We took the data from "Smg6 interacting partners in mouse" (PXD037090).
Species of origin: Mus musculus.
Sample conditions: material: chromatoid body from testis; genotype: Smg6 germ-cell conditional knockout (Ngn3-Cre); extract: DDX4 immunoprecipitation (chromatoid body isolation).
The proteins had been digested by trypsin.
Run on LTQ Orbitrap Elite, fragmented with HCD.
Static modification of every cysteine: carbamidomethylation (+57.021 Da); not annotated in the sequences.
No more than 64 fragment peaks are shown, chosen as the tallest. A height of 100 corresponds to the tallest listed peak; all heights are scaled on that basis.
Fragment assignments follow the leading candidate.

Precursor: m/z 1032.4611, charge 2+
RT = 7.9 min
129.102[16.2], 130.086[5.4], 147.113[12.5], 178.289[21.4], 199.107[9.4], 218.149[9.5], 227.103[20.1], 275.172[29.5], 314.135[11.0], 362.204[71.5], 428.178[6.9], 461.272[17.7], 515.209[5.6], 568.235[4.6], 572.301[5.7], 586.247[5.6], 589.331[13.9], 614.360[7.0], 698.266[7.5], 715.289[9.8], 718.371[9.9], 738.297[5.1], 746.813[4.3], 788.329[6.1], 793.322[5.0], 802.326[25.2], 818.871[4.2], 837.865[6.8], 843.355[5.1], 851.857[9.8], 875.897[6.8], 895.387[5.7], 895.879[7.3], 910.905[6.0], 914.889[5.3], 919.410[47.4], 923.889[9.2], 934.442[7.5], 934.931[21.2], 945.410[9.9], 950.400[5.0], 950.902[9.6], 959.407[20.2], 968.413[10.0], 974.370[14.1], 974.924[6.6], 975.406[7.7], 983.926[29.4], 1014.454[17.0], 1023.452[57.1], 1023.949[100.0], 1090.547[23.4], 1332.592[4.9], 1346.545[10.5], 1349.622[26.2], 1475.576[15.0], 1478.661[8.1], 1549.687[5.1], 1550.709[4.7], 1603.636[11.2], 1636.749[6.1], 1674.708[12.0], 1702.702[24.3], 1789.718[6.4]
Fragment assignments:
- y1 +K, 147.113
- y2 +A, 218.149
- y3 +G, 275.172
- y4 +S, 362.204
- y5 +V, 461.272
- y6 +Q, 589.331
- y7 +E, 718.371
- y9 +SE, 934.442
- y10 +R, 1090.547
- y13 +GSD, 1349.622
- y14 +E, 1478.661
- y16 +SA, 1636.749
- y16++, 818.871
- y17++ +N, 875.897
- y18++ +S, 919.410
- y19++ +E, 983.926
- b2 +PE, 227.103
- b3 +S, 314.135
- b4 +N, 428.178
- b5 +S, 515.209
- b6 +A, 586.247
- b7 +E, 715.289
- b10 +GSD, 974.370
- b13 +RSE, 1346.545
- b14 +E, 1475.576
- b14++, 738.297
- b15 +Q, 1603.636
- b15++, 802.326
- b16 +V, 1702.702
- b16++, 851.857
- b18++ +SG, 923.889
- b19++ +A, 959.407
- y1-H2O, 129.102
- y1-NH3, 130.086
- y6-NH3, 572.301
- y13-NH3, 1332.592
- y18-NH3++, 910.905
- y19-H2O++, 974.924
- b6-H2O, 568.235
- b7-NH3, 698.266
- b15-H2O++, 793.322
- b16-NH3++, 843.355
- b18-H2O++, 914.889
- b19-H2O++, 950.400
- b19-NH3++, 950.902
- a2, 199.107
- a16, 1674.708
- precursor-H2O++, 1023.452
- precursor-NH3++, 1023.949
Top hit: PESNSAEGSDRSEEQVSGAK
ID confidence: 99%
Calculated mass: 2062.9039 Da
Share of listed intensity explained: 85%
Backbone bonds with an ion: 16 of 19
Observed mass: 2062.908 Da
Stretches of unproven order: G8-D10, S12-E13